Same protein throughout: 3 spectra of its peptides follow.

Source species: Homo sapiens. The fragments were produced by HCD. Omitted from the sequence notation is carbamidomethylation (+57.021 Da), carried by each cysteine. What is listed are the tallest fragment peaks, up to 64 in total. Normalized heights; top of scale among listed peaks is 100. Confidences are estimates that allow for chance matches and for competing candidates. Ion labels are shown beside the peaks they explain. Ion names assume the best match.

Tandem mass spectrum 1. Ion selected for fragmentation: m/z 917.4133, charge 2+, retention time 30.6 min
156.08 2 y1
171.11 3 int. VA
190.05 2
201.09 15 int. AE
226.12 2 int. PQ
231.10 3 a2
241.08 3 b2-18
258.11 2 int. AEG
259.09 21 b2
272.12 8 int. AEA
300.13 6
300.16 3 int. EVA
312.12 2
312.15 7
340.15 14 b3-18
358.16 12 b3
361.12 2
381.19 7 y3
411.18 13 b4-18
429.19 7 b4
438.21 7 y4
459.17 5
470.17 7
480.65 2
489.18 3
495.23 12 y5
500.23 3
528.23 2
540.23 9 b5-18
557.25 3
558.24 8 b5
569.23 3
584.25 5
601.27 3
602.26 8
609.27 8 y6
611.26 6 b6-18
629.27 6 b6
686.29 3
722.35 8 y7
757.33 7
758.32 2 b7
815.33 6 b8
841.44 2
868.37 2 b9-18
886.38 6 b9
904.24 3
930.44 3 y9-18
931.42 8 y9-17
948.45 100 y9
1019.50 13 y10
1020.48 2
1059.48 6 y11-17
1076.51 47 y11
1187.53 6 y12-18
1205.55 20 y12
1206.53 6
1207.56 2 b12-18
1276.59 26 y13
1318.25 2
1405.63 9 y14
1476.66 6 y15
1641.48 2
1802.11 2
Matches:
* EEVAEAEGAPELNGGPQH (99%)

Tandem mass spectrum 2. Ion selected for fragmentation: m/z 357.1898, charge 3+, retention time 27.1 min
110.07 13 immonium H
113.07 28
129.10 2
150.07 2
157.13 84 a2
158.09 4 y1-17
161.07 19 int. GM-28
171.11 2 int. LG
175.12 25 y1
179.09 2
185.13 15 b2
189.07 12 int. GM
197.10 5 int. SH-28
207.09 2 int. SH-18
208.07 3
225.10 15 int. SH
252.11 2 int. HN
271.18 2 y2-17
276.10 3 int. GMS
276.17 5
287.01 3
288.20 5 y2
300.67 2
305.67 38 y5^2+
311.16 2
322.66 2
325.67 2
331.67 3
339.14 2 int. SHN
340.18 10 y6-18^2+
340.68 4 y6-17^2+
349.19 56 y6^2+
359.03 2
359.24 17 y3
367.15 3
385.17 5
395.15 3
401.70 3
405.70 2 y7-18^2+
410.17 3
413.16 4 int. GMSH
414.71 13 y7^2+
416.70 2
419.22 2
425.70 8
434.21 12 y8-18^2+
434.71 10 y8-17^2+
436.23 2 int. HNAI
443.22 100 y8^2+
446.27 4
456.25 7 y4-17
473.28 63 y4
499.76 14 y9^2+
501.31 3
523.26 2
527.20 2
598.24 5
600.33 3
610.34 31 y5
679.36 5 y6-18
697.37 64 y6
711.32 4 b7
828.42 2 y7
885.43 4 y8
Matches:
* ALGMSHNAIR (99%)

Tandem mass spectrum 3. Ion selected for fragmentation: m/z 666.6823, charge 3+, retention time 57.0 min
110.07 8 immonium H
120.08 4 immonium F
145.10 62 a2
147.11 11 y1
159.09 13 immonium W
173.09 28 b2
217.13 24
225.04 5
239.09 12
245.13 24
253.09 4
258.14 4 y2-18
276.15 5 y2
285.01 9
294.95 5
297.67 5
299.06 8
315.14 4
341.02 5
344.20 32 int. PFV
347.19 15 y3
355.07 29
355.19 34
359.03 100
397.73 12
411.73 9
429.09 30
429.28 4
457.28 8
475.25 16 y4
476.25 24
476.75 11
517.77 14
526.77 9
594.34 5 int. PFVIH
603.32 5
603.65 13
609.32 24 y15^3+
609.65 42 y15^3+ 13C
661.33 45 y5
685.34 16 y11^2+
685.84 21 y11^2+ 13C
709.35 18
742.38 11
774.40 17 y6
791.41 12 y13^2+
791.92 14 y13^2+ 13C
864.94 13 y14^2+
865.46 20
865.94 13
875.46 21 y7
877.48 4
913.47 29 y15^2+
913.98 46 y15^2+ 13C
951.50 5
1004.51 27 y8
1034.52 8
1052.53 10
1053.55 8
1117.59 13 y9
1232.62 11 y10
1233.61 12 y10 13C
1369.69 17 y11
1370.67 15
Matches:
* TAPFVIHDIETLWQAEK (99%)

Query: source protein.
Peroxisome proliferator-activated receptor delta (PPARD, Q03181).

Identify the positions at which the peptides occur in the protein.
EEVAEAEGAPELNGGPQH (18-35), ALGMSHNAIR (135-144), TAPFVIHDIETLWQAEK (208-224).

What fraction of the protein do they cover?
45 of 441 residues (10%).